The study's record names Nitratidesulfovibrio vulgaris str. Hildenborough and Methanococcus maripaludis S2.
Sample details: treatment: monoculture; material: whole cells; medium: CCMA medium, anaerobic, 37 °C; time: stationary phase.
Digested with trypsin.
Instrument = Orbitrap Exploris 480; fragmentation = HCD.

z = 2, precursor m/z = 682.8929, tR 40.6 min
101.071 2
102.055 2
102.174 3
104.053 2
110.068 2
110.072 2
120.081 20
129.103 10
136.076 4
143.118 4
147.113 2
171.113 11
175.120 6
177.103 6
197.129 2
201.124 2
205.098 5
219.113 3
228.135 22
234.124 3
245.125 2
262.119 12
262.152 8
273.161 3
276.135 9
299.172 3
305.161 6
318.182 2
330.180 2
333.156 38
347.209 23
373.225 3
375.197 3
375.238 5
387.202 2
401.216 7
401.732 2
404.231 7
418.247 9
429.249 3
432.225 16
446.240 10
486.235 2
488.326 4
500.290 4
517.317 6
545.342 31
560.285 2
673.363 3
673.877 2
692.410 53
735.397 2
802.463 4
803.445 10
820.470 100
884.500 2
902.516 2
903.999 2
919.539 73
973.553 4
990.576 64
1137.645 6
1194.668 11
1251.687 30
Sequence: IGGFAVQFGLLSR [moderate, 75%]; IGGFAVQFGLISR [very weak, 25%]
Observed mass: 1363.771 Da
Ions assigned under the best match:
175.12  y1+ +R
262.15  y2+ +S
375.24  y3+ +L
488.33  y4+ +L
545.34  y5+ +G
692.41  y6+ +F
820.47  y7+ +Q
919.54  y8+ +V
990.58  y9+ +A
1137.65  y10+ +F
1194.67  y11+ +G
1251.69  y12+ +G
171.11  b2+ +IG
228.14  b3+ +G
446.24  b5+ +FA
673.36  b7+ +VQ
245.13  y2-NH3+
802.46  y7-H2O+
803.45  y7-NH3+
401.73  y7-H2O++
902.52  y8-NH3+
973.55  y9-NH3+
143.12  a2+
418.25  a5+
177.10  internal GF-CO
201.12  internal LS
205.10  internal GF
219.11  internal FA
262.12  internal GGF
276.14  internal QF
299.17  internal AVQ
318.18  internal FAV
333.16  internal QFG
432.23  internal VQFG
101.07  imm. Q
120.08  imm. F